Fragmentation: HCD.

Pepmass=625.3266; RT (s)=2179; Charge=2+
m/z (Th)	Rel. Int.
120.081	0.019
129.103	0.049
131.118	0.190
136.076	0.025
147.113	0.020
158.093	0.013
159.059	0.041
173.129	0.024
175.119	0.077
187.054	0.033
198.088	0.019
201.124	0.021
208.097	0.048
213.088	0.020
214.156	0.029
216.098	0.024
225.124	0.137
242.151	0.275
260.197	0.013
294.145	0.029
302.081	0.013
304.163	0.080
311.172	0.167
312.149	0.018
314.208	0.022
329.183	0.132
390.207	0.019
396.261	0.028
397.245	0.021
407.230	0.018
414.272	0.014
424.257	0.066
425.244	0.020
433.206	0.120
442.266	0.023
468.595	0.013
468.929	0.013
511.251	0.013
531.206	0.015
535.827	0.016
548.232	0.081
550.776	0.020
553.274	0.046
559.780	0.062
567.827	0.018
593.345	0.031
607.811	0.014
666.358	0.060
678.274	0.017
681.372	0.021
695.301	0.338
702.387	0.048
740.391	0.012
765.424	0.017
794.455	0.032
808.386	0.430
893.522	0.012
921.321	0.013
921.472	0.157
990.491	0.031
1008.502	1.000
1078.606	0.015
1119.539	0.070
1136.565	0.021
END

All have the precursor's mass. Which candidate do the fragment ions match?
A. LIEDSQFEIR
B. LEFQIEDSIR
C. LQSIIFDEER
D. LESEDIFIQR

C fits best. A count of matched b and y ions gives 3 for A, 3 for B, 12 for C and 2 for D.

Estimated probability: 0.99
Identified fragments: 1008.50 (y8) | 808.39 (y6) | 695.30 (y5) | 242.15 (b2) | 311.17 (b3-H2O) | 921.47 (y7) | 225.12 (b2-NH3) | 329.18 (b3) | 433.21 (y3) | 548.23 (y4) | 304.16 (y2) | 175.12 (y1) | 1119.54 (y9-NH3) | 424.26 (b4-H2O) | 559.78 (y9-H2O++) | 990.49 (y8-H2O) | 214.16 (a2) | 173.13 (internal SI-CO) | 216.10 (internal QS) | 442.27 (b4) | 314.21 (internal SII) | 1136.57 (y9) | 201.12 (internal SI) | 425.24 (b4-NH3) | 120.08 (F immonium) | 198.09 (internal QS-H2O) | 678.27 (y5-NH3) | 531.21 (y4-NH3) | 414.27 (a4) | 158.09 (y1-NH3)